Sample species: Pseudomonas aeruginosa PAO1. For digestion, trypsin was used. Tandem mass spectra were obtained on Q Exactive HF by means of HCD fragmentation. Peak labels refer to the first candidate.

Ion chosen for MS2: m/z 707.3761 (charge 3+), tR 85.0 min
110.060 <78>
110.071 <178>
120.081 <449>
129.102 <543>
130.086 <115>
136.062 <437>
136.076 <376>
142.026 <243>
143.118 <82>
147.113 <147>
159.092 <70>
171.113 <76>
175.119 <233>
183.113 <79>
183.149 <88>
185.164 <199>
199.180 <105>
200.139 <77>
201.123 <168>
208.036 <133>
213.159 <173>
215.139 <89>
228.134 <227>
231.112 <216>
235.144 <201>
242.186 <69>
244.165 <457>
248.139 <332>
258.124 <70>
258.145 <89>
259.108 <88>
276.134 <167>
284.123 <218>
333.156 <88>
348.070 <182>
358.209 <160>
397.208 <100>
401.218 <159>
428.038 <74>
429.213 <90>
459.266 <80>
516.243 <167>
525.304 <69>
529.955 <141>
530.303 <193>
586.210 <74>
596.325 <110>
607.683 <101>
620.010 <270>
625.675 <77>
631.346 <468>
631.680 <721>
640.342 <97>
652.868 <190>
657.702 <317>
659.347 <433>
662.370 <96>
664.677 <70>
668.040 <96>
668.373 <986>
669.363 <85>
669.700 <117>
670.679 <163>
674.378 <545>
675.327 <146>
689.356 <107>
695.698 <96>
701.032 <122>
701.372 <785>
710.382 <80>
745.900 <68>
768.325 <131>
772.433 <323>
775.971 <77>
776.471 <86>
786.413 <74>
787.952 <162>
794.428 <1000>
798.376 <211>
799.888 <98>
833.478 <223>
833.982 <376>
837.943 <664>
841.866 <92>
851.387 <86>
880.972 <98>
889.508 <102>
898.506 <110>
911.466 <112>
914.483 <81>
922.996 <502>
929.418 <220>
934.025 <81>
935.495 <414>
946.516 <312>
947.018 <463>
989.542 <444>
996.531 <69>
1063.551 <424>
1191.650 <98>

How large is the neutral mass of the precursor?
Neutral mass: 2119.106 Da; formula: (m/z − 1.00728) × 3.

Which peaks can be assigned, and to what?
immonium F at 120.081, immonium Y at 136.076, y1 at 175.119, a2 at 248.139, b2-H2O at 258.124, int GLS at 258.145, b2-NH3 at 259.108, b2 at 276.134, int PAD at 284.123, b3 at 333.156, int PADL at 397.208, b4-NH3 at 429.213, y4 at 459.266, b5-NH3 at 516.243, int PADLK at 525.304, y5 at 530.303, y10 2+ at 596.325, y11 2+ at 652.868, y6 at 659.347, y12 2+ at 710.382, y13 2+ at 745.900, y7 at 772.433, y14 2+ at 794.428, b8-H2O at 798.376, y15 2+ at 837.943, b9-H2O at 911.466, y17-NH3 2+ at 914.483, y17 2+ at 922.996, y8 at 935.495, y18 2+ at 996.531, y9 at 1063.551, y10 at 1191.650

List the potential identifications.
QFGLSPADLKQYIEANAVR
Probability: 0.99
Other candidates: none

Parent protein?
Probable ClpA/B protease ATP binding subunit (PA0459, Q9I659), residues 51 to 69.